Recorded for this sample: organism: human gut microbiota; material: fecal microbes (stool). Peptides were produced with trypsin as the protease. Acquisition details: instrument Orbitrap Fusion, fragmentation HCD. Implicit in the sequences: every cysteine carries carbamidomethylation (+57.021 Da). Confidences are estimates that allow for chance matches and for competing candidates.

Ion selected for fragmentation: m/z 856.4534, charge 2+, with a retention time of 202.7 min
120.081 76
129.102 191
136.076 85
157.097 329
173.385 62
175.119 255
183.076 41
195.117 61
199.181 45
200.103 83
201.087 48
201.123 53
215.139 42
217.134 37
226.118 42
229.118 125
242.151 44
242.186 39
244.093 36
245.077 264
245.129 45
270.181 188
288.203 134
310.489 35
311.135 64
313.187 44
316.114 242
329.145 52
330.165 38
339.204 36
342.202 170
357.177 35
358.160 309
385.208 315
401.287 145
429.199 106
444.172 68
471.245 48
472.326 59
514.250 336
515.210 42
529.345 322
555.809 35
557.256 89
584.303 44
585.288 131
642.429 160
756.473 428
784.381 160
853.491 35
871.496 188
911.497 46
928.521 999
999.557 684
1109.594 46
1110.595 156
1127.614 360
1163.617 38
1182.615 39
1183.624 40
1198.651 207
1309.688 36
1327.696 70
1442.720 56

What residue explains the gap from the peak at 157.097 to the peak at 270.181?
The separation is 113.084, consistent with leucine or isoleucine (L/I) at residue mass 113.084.

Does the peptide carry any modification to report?
Yes, the peptide is modified: carbamylation on the N-terminus.

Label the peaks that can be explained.
  928.521 y9
  999.557 y10
  756.473 y7
  1127.614 y11
  514.250 b4
  157.097 b1
  529.345 y5
  385.208 b3
  358.160 int(LDE)
  245.077 int(DE)
  175.119 y1
  316.114 int(DEA)
  1198.651 y12
  129.102 a1
  270.181 b2
  871.496 y8
  642.429 y6
  784.381 b7
  1110.595 y11-NH3
  401.287 y3
  288.203 y2
  585.288 b5
  229.118 int(LD)
  429.199 int(LDEA)
  200.103 int(AQ)
  1327.696 y13
  444.172 int(DEAQ)
  311.135 int(EAQ-H2O)
  472.326 y4
  1442.720 y14
  201.123 int(LD-CO)
  329.145 int(EAQ)
  201.087 int(EA)
  911.497 y9-NH3
  242.151 int(IGA)
  183.076 int(EA-H2O)
  242.186 a2
  244.093 int(AGD)
  1309.688 y13-H2O
  853.491 y8-H2O

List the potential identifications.
(carb)-LLDEAQAGDNIGALLR - probable, 90%